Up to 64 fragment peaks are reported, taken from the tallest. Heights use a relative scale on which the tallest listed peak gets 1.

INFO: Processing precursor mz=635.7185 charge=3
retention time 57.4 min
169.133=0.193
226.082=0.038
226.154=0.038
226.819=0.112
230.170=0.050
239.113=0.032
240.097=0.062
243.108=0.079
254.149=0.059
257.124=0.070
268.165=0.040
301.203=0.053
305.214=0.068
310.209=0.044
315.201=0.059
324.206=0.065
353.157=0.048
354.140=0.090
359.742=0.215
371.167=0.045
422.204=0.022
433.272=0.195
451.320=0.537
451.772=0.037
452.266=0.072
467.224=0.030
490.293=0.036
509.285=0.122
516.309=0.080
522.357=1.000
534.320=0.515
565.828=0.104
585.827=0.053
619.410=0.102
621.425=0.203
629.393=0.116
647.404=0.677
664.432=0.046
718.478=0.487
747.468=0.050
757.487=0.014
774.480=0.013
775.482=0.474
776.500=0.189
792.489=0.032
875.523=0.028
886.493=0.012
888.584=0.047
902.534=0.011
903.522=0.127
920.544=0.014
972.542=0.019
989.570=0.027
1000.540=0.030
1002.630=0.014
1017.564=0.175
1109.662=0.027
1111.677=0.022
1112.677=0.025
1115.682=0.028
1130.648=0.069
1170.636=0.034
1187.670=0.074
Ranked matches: {"[TMTpro]-QTIQQNLGPVAK[TMTpro]": "very high, 99%"}
Modified residues: a TMTpro tag on the N-terminus and a TMTpro tag on K12
Error: -0.2 ppm
Explained intensity: 69%
Cleavages seen: 10 of 11
Source protein: Pilus assembly protein (B9G79_14540, A0A1Z3NB73)
Position in protein: 10-21
Taxon: Bdellovibrio bacteriovorus
Neutral mass: 1904.134 Da
Annotation:
169.133=0.193 n/a
226.082=0.038 n/a
226.154=0.038 n/a
226.819=0.112 n/a
230.170=0.050 n/a
239.113=0.032 n/a
240.097=0.062 n/a
243.108=0.079 QN internal
254.149=0.059 GPV internal
257.124=0.070 QQ internal
268.165=0.040 LGP internal
301.203=0.053 n/a
305.214=0.068 tag ion
310.209=0.044 n/a
315.201=0.059 n/a
324.206=0.065 n/a
353.157=0.048 n/a
354.140=0.090 n/a
359.742=0.215 y4 2+
371.167=0.045 QQN internal
422.204=0.022 n/a
433.272=0.195 b1
451.320=0.537 y1
451.772=0.037 n/a
452.266=0.072 n/a
467.224=0.030 n/a
490.293=0.036 n/a
509.285=0.122 n/a
516.309=0.080 b2-H2O
522.357=1.000 y2
534.320=0.515 b2
565.828=0.104 n/a
585.827=0.053 n/a
619.410=0.102 a3
621.425=0.203 y3
629.393=0.116 b3-H2O
647.404=0.677 b3
664.432=0.046 n/a
718.478=0.487 y4
747.468=0.050 n/a
757.487=0.014 n/a
774.480=0.013 n/a
775.482=0.474 n/a
776.500=0.189 n/a
792.489=0.032 n/a
875.523=0.028 a5
886.493=0.012 b5-NH3
888.584=0.047 y6
902.534=0.011 n/a
903.522=0.127 b5
920.544=0.014 n/a
972.542=0.019 n/a
989.570=0.027 a6
1000.540=0.030 b6-NH3
1002.630=0.014 y7
1017.564=0.175 b6
1109.662=0.027 n/a
1111.677=0.022 n/a
1112.677=0.025 n/a
1115.682=0.028 n/a
1130.648=0.069 b7
1170.636=0.034 b8-NH3
1187.670=0.074 b8

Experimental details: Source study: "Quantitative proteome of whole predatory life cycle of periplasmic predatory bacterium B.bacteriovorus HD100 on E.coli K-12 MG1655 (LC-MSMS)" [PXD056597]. The sample analysed here came from Bdellovibrio bacteriovorus HD100. Digestion was done with trypsin. Acquisition was done on Orbitrap Fusion Lumos.